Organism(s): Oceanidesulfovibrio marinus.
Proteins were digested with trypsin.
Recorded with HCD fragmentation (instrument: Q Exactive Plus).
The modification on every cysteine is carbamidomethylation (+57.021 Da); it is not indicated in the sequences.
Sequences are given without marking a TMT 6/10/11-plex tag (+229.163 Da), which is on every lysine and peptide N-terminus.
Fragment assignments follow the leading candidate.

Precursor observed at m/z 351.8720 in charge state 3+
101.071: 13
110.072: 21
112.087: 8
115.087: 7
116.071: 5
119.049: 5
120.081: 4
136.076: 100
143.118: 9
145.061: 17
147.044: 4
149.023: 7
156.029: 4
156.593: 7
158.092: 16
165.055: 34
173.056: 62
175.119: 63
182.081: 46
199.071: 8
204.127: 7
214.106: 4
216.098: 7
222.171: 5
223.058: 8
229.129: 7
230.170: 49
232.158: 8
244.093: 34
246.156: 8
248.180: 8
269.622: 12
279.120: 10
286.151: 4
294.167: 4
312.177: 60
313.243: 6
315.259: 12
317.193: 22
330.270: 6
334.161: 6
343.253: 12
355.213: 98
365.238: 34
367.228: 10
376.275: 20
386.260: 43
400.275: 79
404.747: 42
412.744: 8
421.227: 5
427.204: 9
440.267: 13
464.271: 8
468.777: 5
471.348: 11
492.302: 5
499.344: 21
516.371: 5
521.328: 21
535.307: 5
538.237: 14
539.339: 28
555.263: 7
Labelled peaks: 101.071 [imm. Q]; 110.072 [imm. H]; 112.087 [imm. R-NH3]; 156.593 [y2(2+)]; 158.092 [y1-NH3]; 175.119 [y1]; 214.106 [y3(2+)]; 230.170 [cleaved tag]; 269.622 [y4-NH3(2+)]; 294.167 [y2-H2O]; 312.177 [y2]; 315.259 [a1]; 343.253 [b1]; 400.275 [b2]; 427.204 [y3]; 471.348 [a3]; 499.344 [b3]; 538.237 [y4-NH3]; 555.263 [y4]
Best candidate: LGVQDHR
Assignment confidence: almost certain, 99%
Mods: only the fixed ones; Precursor mass error: +1.1 ppm; Matched intensity: 34%; Backbone bonds with an ion: 6 of 6; Precursor neutral mass: 1052.594 Da; Order not fixed by the main ion series: none